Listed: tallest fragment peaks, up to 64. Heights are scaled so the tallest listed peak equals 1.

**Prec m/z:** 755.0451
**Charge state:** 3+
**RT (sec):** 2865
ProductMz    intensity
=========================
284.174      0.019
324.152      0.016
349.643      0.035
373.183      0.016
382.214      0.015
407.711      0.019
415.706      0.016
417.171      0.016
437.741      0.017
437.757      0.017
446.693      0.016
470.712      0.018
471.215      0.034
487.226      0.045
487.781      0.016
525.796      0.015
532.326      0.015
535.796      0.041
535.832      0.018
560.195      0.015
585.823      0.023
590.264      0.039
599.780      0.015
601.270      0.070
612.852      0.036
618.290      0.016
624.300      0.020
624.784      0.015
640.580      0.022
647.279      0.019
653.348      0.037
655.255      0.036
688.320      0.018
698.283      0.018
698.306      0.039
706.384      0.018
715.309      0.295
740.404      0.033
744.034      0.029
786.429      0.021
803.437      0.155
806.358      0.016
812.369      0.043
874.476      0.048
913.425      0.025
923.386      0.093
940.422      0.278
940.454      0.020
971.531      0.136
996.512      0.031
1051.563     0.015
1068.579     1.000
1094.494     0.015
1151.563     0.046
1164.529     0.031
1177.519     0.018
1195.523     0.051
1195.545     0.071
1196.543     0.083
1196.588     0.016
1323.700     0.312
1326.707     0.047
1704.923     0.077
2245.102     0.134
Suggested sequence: RTNGGNDPQPGTPPAPSSPFLR (prob. 90%)
Molecular formula: C97H151N31O32
Precursor error: -0.3 ppm
Backbone bonds with an ion: 10 of 21
Protein: Coagulation factor VIIi (F7, A0A673XN56)
Order taken from the database: R1-D7, P10-G11, P19-R22
Interpreted peaks: 349.64 -> b7-NH3++, 437.74 -> y8++, 470.71 -> b9++, 525.80 -> y10-H2O++, 532.33 -> y4, 653.35 -> y13-H2O++, 698.28 -> b7-NH3, 706.38 -> y6, 715.31 -> b7, 803.44 -> y7, 812.37 -> b8, 874.48 -> y8, 923.39 -> b9-NH3, 940.42 -> b9, 971.53 -> y9, 1051.56 -> y10-NH3, 1068.58 -> y10, 1094.49 -> b11, 1177.52 -> b12-H2O, 1195.55 -> b12, 1196.54 -> b12 isotope, 1323.70 -> y13

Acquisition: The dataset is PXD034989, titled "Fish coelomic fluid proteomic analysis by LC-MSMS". enzyme=trypsin. The data come from timsTOF Pro.